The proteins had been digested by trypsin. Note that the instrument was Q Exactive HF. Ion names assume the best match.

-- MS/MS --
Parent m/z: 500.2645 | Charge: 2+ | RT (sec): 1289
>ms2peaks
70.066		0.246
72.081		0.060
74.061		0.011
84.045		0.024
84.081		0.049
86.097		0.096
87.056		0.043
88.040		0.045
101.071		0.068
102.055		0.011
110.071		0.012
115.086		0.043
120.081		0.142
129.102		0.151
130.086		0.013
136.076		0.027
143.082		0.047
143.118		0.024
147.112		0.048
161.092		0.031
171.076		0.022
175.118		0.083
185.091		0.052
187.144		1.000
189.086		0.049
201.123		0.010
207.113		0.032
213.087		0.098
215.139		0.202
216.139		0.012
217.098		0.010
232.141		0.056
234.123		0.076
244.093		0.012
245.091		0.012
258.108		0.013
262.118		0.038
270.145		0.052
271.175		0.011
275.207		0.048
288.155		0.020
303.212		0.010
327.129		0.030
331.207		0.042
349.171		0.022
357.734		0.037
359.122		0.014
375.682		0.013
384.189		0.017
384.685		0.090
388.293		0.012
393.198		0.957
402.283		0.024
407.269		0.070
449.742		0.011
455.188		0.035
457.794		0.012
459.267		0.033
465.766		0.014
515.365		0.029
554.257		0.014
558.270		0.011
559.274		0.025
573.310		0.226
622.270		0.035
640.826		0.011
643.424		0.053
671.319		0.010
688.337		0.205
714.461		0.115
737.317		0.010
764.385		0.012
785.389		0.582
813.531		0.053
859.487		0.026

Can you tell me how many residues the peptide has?
Number of residues: 9.

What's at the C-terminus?
Residue: arginine (R).

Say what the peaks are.
y1 +R at 175.12, y2 +G at 232.14, y3 +V at 331.21, y4 +Q at 459.27, y5 +N at 573.31, y6 +D at 688.34, y7 +P at 785.39, y7²⁺ at 393.20, y8²⁺ +L at 449.74, b2 +TL at 215.14, y7-H2O²⁺ at 384.19, y7-NH3²⁺ at 384.69, a1 at 74.06, a2 at 187.14, int. PD-CO at 185.09, int. PD at 213.09, int. PDN at 327.13, int. PDNQ at 455.19, int. PDNQV at 554.26, Imm-P at 70.07, Imm-V at 72.08, Imm-Q-NH3 at 84.05, Imm-L/I at 86.10, Imm-N at 87.06, Imm-D at 88.04, Imm-Q at 101.07

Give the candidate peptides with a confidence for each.
TLPDNQVGR [0.99]

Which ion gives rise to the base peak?
It is a2 at m/z 187.144: the first 2 residues (TL), charge 1+, minus CO.